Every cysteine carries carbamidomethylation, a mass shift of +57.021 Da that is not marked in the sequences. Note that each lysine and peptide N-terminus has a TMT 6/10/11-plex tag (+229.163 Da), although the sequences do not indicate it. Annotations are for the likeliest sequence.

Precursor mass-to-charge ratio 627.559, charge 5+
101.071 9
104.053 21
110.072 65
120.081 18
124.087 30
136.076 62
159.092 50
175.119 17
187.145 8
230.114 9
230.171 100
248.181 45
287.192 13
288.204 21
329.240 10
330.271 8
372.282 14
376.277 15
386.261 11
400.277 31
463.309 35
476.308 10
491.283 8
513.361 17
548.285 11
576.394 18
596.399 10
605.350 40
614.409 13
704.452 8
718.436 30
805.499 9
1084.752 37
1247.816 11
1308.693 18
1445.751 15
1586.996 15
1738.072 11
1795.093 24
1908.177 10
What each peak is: 101.071 imm Q, 104.053 imm M, 110.072 imm H, 120.081 imm F, 230.171 intact tag, 329.240 b(1), 376.277 y(1), 463.309 y(2), 476.308 b(2), 576.394 y(3), 605.350 b(3), 704.452 y(4), 718.436 b(4), 805.499 y(5)
Rank 1: VFELMTSLHTKLEGFHTQISK
Estimated probability: 0.90
Modifications: only the fixed ones; Calculated mass: 3132.7614 Da; Share of listed intensity explained: 43%; Bonds covered: 9 of 20; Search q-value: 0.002; Order not shown by the fragments: M5-H16

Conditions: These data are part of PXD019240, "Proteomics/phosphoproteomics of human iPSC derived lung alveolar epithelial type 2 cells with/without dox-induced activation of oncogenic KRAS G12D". The sample was taken from Homo sapiens. Experimental condition: strain: iPSC line with NKX2-1 GFP and SFTPC tdTomato reporters; material: iPSC-derived alveolar epithelial type 2 cells; genotype: doxycycline-inducible KRAS G12D in AAVS1; extract: whole proteome; tmt mix: doxycycline vs vehicle. Cleaved with trypsin. Spectrometer: Q Exactive HF-X. Multiply charged fragments may be listed at their singly charged m/z, since the data were charge-deconvoluted.